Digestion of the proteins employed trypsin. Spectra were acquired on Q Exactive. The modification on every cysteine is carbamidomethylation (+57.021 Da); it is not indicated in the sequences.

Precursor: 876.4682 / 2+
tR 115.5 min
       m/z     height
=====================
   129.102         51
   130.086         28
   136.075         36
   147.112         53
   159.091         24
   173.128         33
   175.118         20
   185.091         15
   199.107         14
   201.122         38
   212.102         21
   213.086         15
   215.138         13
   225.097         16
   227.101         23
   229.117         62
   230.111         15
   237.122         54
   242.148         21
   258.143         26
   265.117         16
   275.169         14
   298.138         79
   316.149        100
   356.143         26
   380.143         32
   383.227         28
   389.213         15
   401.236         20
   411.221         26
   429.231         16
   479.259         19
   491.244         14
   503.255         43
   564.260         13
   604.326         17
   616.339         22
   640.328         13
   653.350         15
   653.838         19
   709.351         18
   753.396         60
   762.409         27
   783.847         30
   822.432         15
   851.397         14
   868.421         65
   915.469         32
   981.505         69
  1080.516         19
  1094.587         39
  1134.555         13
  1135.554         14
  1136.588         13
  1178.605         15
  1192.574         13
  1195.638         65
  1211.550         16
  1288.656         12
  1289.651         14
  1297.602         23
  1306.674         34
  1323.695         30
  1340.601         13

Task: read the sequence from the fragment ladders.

The precursor has m/z 876.4682 and charge 2+, which gives a neutral mass of 1750.922 Da.

y ions: C-terminus first, starting mass water plus a proton (19.018):
y1 147.112: +128.094 = K
y2 275.169: +128.057 = Q
y3 389.213: +114.044 = N
y4 503.255: +114.042 = N
y5 616.339: +113.084 = L/I
y6 753.396: +137.057 = H
y7 868.421: +115.025 = D
y8 981.505: +113.084 = L/I
y9 1094.587: +113.082 = L/I
y10 1195.638: +101.051 = T
y11 1323.695: +128.057 = Q
The last y ion falls 428.23 short of MH+, which corresponds to an unread stretch

b ions in order from the N-terminus, measured from a proton (1.007):
b2 229.117: +228.110 = possibly D + L/I, or E + V, or M + P (order not shown)
b3 316.149: +87.032 = S
b4 429.231: +113.082 = L/I
b? 1136.588: +707.357 = an unread stretch

Result: (228.110 Da)SLQTLLDHLNNQK, incomplete where a mass is shown. Mass does not tell L from I, so L stands for either.

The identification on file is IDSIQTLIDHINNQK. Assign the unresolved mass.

228.110: ID, 228.111 by calculation
Calculated mass 1750.921 Da; observed 1750.922 Da.

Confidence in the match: 0.99
Peaks accounted for: y1-H2O (129.102) | y1-NH3 (130.086) | y1 (147.112) | a2 (201.122) | internal QT-H2O (212.102) | internal TL (215.138) | b2 (229.117) | internal QT (230.111) | internal IQ (242.148) | y2-NH3 (258.143) | y2 (275.169) | b3-H2O (298.138) | b3 (316.149) | y3 (389.213) | a4 (401.236) | b4-H2O (411.221) | b4 (429.231) | internal LIDH (479.259) | y4 (503.255) | y5 (616.339) | b6-H2O (640.328) | y11-H2O^2 (653.350) | y11-NH3^2 (653.838) | y6 (753.396) | y13^2 (762.409) | y7-NH3 (851.397) | y7 (868.421) | y8 (981.505) | y9 (1094.587) | b10 (1136.588) | y10-NH3 (1178.605) | y10 (1195.638) | y11-NH3 (1306.674) | y11 (1323.695)